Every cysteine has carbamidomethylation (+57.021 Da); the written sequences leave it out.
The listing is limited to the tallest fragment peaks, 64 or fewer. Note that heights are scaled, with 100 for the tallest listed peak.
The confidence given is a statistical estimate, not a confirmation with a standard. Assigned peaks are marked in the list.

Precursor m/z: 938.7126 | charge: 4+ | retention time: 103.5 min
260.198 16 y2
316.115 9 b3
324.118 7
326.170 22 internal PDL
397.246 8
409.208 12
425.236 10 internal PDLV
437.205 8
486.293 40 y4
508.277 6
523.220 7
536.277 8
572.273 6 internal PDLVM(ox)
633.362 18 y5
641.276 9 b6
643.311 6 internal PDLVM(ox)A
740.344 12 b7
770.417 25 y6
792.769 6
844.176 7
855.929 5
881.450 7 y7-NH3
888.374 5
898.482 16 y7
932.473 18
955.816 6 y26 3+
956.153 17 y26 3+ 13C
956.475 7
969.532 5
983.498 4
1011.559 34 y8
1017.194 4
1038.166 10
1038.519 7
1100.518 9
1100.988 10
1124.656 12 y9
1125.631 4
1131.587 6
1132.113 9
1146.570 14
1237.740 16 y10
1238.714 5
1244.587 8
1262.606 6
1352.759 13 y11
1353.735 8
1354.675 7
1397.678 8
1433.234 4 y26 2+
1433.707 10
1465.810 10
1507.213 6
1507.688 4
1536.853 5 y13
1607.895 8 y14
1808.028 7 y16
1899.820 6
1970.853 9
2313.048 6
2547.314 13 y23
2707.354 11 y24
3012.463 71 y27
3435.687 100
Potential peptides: {"GEEPDLVM(ox)ASCGDISTHESLAAIDLLLQHFPELK": "99%"}
Molecular formula: C163H259N41O56S2
Share of listed intensity explained: 52%
Taxon: Sordaria macrospora
Measured neutral mass: 3750.821 Da
Stretches of unproven order: G1-E3, P4-L6, A9-S10, G12-E18, S19-L20, A22-I23, P31-E32, L33-K34

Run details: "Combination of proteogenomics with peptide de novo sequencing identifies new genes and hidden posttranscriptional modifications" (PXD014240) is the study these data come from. Sample source (organism): Sordaria macrospora. The sample: strain: R19027 (wild type); genotype: wild type; genome: PRJNA391581; material: mycelium; time: 7 days; medium: BMM liquid medium; method: trypsin digestion, pH 8. The proteins were cleaved with trypsin.